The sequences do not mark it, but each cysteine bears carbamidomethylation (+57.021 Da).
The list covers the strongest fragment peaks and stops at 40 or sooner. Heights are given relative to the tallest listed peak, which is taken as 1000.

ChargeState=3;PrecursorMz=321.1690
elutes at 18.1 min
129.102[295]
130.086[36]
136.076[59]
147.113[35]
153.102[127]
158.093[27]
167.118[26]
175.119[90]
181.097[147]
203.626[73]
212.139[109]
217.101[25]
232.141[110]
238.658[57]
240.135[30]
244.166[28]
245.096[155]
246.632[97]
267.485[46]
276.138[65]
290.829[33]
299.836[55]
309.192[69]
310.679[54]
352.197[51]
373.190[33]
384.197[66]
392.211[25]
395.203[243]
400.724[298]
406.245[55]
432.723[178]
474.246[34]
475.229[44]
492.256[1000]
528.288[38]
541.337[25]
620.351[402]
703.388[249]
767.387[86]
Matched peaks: 175.119 y1 +R | 232.141 y2 +G | 395.203 y3 +Y | 492.256 y4 +P | 246.632 y4^2 | 620.351 y5 +K | 310.679 y5^2 | 767.387 y6 +M(ox) | 384.197 y6^2 | 432.723 y7^2 +P | 158.093 y1-17 | 474.246 y4-18 | 475.229 y4-17 | 703.388 y6-64 | 352.197 y6-64^2 | 400.724 y7-64^2 | 406.245 b4-64 | 167.118 a2 | 299.836 p-64^3 | 217.101 internal PM(ox)-28 | 245.096 internal PM(ox) | 276.138 internal M(ox)K | 373.190 internal PM(ox)K | 136.076 imm(Y)
Peptide candidates:
  PPM(ox)KPYGR 99%
Modified residues: oxidation on M3 | Elemental formula: C43H68N12O11S | Calculated monoisotopic mass: 960.4851 Da | Precursor error: +0.0 ppm | Protein: Heme-binding protein 1 (HEBP1, Q9NRV9) | Organism: Homo sapiens | Measured neutral mass: 960.485 Da | Stretches of unproven order: none

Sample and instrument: Species of origin: Homo sapiens. Sample details: clinical group: histologically normal; time: fetal; material: gut; extract: basic reversed-phase peptide fractionation; method: basic reversed-phase fractionation, LTQ Orbitrap Elite; fraction: 16. Fragmentation type: HCD.